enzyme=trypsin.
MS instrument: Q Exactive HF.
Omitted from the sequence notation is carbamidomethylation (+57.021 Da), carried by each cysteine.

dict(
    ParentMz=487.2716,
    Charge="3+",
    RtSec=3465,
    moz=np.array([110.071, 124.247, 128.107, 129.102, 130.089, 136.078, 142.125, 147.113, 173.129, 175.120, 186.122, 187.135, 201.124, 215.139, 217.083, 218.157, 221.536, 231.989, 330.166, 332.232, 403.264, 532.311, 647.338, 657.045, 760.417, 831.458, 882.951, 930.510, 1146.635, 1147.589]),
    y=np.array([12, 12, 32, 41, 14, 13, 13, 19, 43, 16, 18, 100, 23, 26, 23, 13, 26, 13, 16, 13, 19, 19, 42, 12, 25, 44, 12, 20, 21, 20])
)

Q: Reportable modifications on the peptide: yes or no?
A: No, none to report.

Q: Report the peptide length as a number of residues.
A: Peptide length = 14 residues.

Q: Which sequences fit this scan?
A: VTITDVAIDEAGKK
Estimated confidence: 99%

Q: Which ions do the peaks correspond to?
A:
  831.458 y8
  173.129 a2
  647.338 y6
  129.102 y1-H2O
  760.417 y7
  201.124 b2
  147.113 y1
  403.264 y4
  532.311 y5
  330.166 internal ITD
  130.089 y1-NH3
  332.232 y3

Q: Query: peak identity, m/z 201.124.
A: The annotation at m/z 201.124 is b2, which stands for the first 2 residues (VT), charge 1+.

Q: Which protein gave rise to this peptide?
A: Pullulanase A (spuA, A0A0H2ZL64, Streptococcus pneumoniae), residues 381 to 394.

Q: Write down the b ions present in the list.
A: b2.

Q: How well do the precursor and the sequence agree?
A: Error in ppm: 0.0 (calculated m/z 487.2716).